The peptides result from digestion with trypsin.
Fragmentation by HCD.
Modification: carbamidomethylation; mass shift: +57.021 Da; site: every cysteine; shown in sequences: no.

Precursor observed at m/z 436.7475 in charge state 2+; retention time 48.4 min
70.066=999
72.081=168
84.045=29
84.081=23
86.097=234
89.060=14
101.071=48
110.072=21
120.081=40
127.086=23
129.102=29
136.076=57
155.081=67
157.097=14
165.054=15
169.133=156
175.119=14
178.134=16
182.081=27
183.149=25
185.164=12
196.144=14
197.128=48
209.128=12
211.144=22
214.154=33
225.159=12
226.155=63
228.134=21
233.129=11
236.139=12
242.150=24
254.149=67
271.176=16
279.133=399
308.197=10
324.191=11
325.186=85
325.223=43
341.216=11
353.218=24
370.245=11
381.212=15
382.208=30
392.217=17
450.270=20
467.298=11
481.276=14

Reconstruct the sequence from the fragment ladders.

The uncharged mass of the precursor at m/z 436.7475 (2+) is 871.480 Da.

y series, reading in from the C-terminus, initial value water plus a proton (19.018):
y1 182.081: +163.063 = Y
y2 279.133: +97.052 = P
y3 392.217: +113.084 = L/I
From the last y ion to the whole peptide (MH+): 480.27 = residues not identified by this step

b ions, from the N-terminus, starting at a proton (1.007):
b ion 157.097: +156.090 = possibly R, or G + V (order not shown)
b ion 254.149: +97.052 = P
b ion 353.218: +99.069 = V
b ion 481.276: +128.058 = Q
From the final b ion to the whole peptide (MH+ minus water): 373.20 = residues not identified by this step

What the steps support is [156.090]PVQLPY; they leave the rest open. Each L may be isoleucine.

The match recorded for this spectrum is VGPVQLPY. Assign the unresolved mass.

VG accounts for the 156.090 gap (calc. 156.090).
The peptide's calculated mass is 871.480 Da.

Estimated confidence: secure, 98%
Ions assigned: y1+ +Y = 182.081; y2+ +P = 279.133; y3+ +L = 392.217; b2+ +VG = 157.097; b3+ +P = 254.149; b4+ +V = 353.218; b5+ +Q = 481.276; b3-H2O+ = 236.139; a2+ = 129.102; a3+ = 226.155; a4+ = 325.223; GP-CO internal = 127.086; GP internal = 155.081; PV-CO internal = 169.133; LP-CO internal = 183.149; PV internal = 197.128; LP internal = 211.144; QL-CO internal = 214.154; VQ internal = 228.134; QL internal = 242.150; PVQ internal = 325.186; VQL internal = 341.216; GPVQ internal = 382.208; P immonium = 70.066; V immonium = 72.081; Q-NH3 immonium = 84.045; L/I immonium = 86.097; Q immonium = 101.071; Y immonium = 136.076